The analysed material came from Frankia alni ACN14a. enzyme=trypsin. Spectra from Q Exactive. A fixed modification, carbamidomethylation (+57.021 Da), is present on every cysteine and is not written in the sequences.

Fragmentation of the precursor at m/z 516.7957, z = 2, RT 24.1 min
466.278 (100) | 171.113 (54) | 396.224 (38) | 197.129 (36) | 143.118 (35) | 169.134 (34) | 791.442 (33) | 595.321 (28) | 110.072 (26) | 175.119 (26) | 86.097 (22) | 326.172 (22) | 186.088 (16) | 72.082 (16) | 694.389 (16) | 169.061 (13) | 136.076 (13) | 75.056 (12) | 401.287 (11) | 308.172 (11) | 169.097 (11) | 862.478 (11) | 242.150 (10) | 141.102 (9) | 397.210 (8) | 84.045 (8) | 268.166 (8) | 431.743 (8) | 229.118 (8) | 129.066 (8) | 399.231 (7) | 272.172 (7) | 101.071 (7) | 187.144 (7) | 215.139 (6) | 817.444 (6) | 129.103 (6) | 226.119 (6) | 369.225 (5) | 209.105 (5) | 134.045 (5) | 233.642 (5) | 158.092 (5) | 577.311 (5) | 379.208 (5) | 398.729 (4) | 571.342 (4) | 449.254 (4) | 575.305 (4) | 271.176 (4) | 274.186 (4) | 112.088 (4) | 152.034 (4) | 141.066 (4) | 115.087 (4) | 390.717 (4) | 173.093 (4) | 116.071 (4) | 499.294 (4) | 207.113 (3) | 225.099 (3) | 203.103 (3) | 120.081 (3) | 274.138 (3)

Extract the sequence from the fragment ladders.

Neutral precursor mass: 1031.577 Da, from m/z 516.7957 at charge 2+.

y series, read from the C-terminus, starting from water plus a proton (19.018):
y1 175.119: +156.101 = R
y2 272.172: +97.053 = P
y3 369.225: +97.053 = P
y4 466.278: +97.053 = P
y5 595.321: +129.043 = E
y6 694.389: +99.068 = V
y7 791.442: +97.053 = P
y8 862.478: +71.036 = A
Delta mass, final y ion to intact peptide (MH+): 170.11 = a gap consistent with A + V, or G + L/I

b series read N-terminus first; origin at a proton (1.007):
b2 171.113: +170.106 = a gap consistent with A + V, or G + L/I
b3 242.150: +71.037 = A

These steps get as far as [gap 170.106]APVEPPPR, leaving the gaps open.

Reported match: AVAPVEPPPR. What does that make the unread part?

The gap of 170.106 is AV, calculated 170.106.
The whole peptide comes to 1031.576 Da, against 1031.577 measured.

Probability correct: 99%
Marked peaks: {"imm. V": 72.082, "imm. E-H2O": 84.045, "imm. R-NH3": 112.088, "internal AP-CO": 141.102, "a2": 143.118, "y1-NH3": 158.092, "internal AP": 169.097, "internal PV-CO": 169.134, "b2": 171.113, "y1": 175.119, "internal PV": 197.129, "internal VE": 229.118, "b3": 242.150, "internal VAP": 268.166, "y2": 272.172, "internal PVE": 326.172, "y3": 369.225, "y7^2": 396.224, "internal APVE": 397.210, "y8^2": 431.743, "y4-NH3": 449.254, "y4": 466.278, "y5-H2O": 577.311, "y5": 595.321, "y6": 694.389, "y7": 791.442, "y8": 862.478}